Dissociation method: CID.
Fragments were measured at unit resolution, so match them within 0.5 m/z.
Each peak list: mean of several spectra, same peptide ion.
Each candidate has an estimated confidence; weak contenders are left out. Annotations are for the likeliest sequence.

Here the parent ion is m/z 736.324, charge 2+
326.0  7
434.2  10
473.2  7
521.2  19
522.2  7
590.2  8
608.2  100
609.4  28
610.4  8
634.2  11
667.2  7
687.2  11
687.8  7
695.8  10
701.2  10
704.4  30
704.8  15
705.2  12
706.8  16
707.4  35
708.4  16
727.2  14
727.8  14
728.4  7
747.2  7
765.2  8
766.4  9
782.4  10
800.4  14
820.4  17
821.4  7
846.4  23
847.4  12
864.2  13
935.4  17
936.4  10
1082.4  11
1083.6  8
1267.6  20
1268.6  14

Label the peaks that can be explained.
434.2 → y4
521.2 → y5
522.2 → y5 isotope
590.2 → y6-H2O
608.2 → y6
634.2 → y13++ or b7-H2O
707.4 → y7
708.4 → y7 isotope
727.2 → parent-H2O++
747.2 → b8-H2O
765.2 → b8
820.4 → y8
821.4 → y8 isotope
864.2 → b9
935.4 → y9
936.4 → y9 isotope
1082.4 → y10
1083.6 → y10 isotope
1267.6 → y13
1268.6 → y13 isotope

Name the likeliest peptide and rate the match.
GM(+15.99)GGAM(+15.99)DLVSSDATK, probability 0.99

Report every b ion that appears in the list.
b8 and b9.

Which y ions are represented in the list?
y4, y5, y6, y7, y8, y9, y10 and y13.